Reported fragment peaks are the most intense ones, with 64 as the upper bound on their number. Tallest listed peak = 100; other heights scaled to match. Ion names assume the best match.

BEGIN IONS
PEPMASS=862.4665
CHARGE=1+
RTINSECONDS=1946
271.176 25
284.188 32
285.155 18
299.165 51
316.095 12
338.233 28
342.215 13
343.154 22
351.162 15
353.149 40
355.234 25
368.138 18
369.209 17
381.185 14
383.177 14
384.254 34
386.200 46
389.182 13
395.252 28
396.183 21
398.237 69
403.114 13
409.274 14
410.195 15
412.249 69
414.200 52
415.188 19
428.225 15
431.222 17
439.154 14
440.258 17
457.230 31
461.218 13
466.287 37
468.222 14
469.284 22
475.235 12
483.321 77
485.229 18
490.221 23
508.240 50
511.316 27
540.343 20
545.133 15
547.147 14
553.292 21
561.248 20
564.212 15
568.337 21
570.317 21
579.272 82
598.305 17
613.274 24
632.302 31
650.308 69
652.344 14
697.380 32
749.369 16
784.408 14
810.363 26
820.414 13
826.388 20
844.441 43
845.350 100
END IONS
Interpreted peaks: 284.188 = b3, 285.155 = int AGVG, 299.165 = int VAAG, 343.154 = int GVGE, 355.234 = b4, 384.254 = a5, 412.249 = b5, 483.321 = a6, 490.221 = y5-H2O, 508.240 = y5, 511.316 = b6, 540.343 = a7, 561.248 = y6-H2O, 568.337 = b7, 579.272 = y6, 632.302 = y7-H2O, 650.308 = y7, 697.380 = b8, 749.369 = y8, 844.441 = precursor-H2O
Plausible peptides:
1. IVAAGVGEF (confidence 99%)
Mods: none | Molecular formula: C40H63N9O12 | Calculated monoisotopic mass: 861.4596 Da | Precursor error: -0.5 ppm | Matched intensity: 43% | Bond coverage: 8 of 8 | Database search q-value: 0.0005 | Neutral mass: 861.459 Da | Order taken from the database: none

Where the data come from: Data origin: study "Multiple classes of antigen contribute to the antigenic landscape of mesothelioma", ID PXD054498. Derived from Homo sapiens. The sample: material: pleural effusion cells; clinical group: epithelioid malignant pleural mesothelioma; extract: HLA class I peptides (W6/32 immunoprecipitation). Note that the peptides were measured with no protease digestion. Run on Bruker Daltonics timsTOF series.